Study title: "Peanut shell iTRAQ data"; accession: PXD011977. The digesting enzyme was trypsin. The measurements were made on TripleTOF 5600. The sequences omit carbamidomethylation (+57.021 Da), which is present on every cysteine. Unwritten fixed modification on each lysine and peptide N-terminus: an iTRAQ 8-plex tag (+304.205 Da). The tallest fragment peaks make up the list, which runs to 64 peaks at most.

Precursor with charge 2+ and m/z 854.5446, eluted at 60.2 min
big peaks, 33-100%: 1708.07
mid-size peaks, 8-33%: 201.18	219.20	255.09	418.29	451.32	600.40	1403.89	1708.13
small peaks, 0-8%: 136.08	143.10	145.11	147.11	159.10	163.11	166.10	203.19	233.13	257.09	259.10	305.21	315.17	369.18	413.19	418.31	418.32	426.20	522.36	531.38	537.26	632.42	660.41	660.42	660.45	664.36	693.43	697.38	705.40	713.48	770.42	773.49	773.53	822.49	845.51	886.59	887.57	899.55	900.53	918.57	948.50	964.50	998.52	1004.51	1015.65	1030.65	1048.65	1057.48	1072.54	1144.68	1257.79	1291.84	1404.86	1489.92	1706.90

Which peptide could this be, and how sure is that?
{"LLELLEELK": "99%"}

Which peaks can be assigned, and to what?
1708.07 = precursor, 418.29 = b1, 451.32 = y1, 531.38 = b2, 660.42 = b3, 305.21 = tag ion, 886.59 = b5, 1015.65 = b6, 1048.65 = y6, 1144.68 = b7, 693.43 = y3, 822.49 = y4, 1030.65 = y6-H2O, 632.42 = a3

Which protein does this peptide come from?
DNA replication licensing factor MCM4 (Ahy_A03g016326, A0A445E2W4), residues 796 to 804; number of other genes with the same peptide: 1.